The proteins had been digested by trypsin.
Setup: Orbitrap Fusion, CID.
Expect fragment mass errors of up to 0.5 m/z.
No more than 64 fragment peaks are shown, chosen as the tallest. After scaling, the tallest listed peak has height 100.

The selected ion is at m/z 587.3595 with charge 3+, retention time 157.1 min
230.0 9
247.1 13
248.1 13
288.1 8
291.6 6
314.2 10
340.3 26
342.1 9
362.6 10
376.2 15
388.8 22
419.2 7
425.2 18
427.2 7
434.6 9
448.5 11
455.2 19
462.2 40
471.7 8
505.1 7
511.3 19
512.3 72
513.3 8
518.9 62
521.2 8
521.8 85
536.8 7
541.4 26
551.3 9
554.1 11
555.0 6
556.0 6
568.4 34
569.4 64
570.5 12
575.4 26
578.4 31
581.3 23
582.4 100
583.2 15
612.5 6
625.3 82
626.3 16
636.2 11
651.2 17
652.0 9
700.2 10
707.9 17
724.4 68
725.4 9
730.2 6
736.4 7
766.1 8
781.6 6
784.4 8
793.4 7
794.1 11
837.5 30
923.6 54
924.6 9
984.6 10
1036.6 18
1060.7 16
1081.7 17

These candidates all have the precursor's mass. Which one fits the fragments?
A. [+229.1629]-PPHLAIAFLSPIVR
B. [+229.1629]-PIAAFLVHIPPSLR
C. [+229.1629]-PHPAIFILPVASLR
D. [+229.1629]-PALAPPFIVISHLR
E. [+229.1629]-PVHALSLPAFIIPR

It's D: [+229.1629]-PALAPPFIVISHLR. Per candidate, the matched b and y ions number 1 for A, 7 for B, 3 for C, 16 for D and 1 for E.

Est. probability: 90%
Peak identities: 288.1: y_2 | 425.2: y_3 | 512.3: y_4 | 625.3: y_5 | 724.4: y_6 | 837.5: y_7 | 419.2: y_7++ | 984.6: y_8 | 1081.7: y_9 | 541.4: y_9++ | 455.2: y_12+++ | 511.3: b_3 | 582.4: b_4 | 923.6: b_7 | 462.2: b_7++ | 1036.6: b_8 | 518.9: b_8++ | 568.4: b_9++ | 793.4: b_13++ | 513.3: y_4 M+1 | 583.2: b_4 M+1 | 626.3: y_5 M+1 | 725.4: y_6 M+1 | 924.6: b_7 M+1